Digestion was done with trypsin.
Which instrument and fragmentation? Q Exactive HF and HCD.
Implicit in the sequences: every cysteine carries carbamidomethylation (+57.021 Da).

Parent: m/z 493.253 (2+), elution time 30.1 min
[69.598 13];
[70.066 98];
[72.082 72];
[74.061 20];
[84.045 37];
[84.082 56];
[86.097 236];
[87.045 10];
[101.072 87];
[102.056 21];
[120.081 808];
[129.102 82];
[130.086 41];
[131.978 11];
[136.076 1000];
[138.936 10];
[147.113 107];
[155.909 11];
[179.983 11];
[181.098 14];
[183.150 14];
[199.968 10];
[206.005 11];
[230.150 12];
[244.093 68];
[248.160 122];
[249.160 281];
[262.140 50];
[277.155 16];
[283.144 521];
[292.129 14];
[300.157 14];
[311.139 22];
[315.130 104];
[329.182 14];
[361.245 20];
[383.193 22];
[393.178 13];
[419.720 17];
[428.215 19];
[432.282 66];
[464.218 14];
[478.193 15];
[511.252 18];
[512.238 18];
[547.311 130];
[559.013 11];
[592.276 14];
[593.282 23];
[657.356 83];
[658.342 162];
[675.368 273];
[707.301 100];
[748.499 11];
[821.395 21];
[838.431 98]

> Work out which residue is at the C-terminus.
Lysine [K].

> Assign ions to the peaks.
T immonium at 74.061, Q-NH3 immonium at 84.045, K-NH3 immonium at 84.082, L/I immonium at 86.097, Q immonium at 101.072, F immonium at 120.081, y1-H2O+ at 129.102, y1-NH3+ at 130.086, Y immonium at 136.076, y1+ at 147.113, y2-H2O+ at 230.150, int QD at 244.093, y2+ at 248.160, a2+ at 283.144, int YQ at 292.129, int DAL at 300.157, b2+ at 311.139, int QDA at 315.130, y6-H2O++ at 329.182, y3+ at 361.245, y7++ at 419.720, int QDAL at 428.215, y4+ at 432.282, int YQDA at 478.193, y5+ at 547.311, y6-H2O+ at 657.356, y6-NH3+ at 658.342, y6+ at 675.368, y7+ at 838.431

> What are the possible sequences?
  FYQDALTK (99%)
Likely also present: YLDGAAMDK, 2+, precursor 492.23. Ions: y2+ at 262.140, b2+ at 277.155, y3+ at 393.178, y4+ at 464.218, y6+ at 592.276, y7+ at 707.301